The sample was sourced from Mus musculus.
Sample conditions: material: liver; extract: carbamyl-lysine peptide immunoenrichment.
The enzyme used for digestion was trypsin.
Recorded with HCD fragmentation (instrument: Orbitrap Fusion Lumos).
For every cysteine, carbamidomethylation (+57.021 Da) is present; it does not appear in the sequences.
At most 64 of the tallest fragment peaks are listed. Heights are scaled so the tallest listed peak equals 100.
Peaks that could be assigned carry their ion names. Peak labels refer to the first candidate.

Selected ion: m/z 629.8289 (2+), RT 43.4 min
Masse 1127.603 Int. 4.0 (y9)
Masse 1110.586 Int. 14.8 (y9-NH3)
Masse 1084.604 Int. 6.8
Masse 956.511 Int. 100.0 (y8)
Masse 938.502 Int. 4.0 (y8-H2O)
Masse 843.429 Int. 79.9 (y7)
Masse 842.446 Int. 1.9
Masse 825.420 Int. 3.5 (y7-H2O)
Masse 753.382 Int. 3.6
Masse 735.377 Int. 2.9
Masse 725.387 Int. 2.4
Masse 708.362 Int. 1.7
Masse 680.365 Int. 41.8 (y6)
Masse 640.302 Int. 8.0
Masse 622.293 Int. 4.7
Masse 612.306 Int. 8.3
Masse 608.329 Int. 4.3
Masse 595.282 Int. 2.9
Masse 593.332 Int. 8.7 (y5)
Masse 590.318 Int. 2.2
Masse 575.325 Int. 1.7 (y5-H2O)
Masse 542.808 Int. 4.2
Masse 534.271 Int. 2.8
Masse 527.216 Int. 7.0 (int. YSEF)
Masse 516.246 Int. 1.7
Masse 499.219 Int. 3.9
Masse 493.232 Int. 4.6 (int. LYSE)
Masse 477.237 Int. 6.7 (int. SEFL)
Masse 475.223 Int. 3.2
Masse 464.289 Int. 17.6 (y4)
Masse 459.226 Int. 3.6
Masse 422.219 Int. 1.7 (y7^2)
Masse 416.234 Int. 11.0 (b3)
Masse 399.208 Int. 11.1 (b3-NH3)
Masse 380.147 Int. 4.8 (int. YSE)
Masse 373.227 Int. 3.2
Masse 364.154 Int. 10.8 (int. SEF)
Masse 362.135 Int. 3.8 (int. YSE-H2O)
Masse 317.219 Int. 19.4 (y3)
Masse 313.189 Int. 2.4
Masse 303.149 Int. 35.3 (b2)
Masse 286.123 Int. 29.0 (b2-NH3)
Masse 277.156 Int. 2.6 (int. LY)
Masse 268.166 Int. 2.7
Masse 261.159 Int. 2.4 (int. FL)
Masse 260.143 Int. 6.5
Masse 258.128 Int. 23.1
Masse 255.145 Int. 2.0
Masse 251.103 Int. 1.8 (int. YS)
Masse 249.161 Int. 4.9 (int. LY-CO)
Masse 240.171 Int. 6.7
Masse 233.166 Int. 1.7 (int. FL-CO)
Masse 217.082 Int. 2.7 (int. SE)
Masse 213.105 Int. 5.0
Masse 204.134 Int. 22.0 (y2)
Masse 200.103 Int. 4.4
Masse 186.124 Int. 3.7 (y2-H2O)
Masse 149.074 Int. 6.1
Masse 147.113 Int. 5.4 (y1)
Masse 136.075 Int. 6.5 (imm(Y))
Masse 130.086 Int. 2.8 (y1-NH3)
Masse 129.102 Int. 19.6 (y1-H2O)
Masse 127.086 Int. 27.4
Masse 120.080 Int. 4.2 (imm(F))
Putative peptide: MK[Carbamyl]LYSEFLGK
Match probability: 85%
Modified residues: carbamylation on K2; Molecular formula: C58H91N13O16S; Calculated monoisotopic mass: 1257.6427 Da; Mass error: +0.4 ppm; Intensity explained: 76%; Neutral mass: 1257.643 Da